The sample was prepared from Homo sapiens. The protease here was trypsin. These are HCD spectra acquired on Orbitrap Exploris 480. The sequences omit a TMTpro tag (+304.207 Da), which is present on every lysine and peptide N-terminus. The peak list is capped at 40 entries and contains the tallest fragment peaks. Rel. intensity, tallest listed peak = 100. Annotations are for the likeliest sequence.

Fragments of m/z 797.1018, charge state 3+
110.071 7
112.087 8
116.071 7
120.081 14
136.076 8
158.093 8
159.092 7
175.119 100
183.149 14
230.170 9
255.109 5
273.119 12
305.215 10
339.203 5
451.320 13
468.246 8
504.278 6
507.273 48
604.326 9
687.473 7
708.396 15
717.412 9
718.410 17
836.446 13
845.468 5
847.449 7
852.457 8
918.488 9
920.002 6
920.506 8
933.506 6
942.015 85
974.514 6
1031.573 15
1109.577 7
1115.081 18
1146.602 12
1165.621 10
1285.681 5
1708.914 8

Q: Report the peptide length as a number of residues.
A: Residues: 18.

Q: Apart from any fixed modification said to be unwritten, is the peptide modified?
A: No.

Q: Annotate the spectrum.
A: Imm-R-NH3 112.087, y1-NH3+ 158.093, y1+ 175.119, y2-NH3+ 273.119, cleaved tag 305.215, internal PIQ 339.203, internal PIQE 468.246, y4+ 504.278, b2+ 507.273, b3+ 604.326, y12++ 708.396, b4+ 717.412, y6+ 718.410, b12++ 836.446, b5+ 845.468, y7+ 847.449, y8+ 918.488, y16-NH3++ 933.506, y16++ 942.015, b6+ 974.514, y9+ 1031.573, y10+ 1146.602, y11-NH3+ 1285.681

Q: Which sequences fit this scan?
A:
#1 SDPIQEIRDLAEITTLDR (prob. 99%)

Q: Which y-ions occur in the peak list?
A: y1, y4, y6, y7, y8, y9, y10, y12 and y16.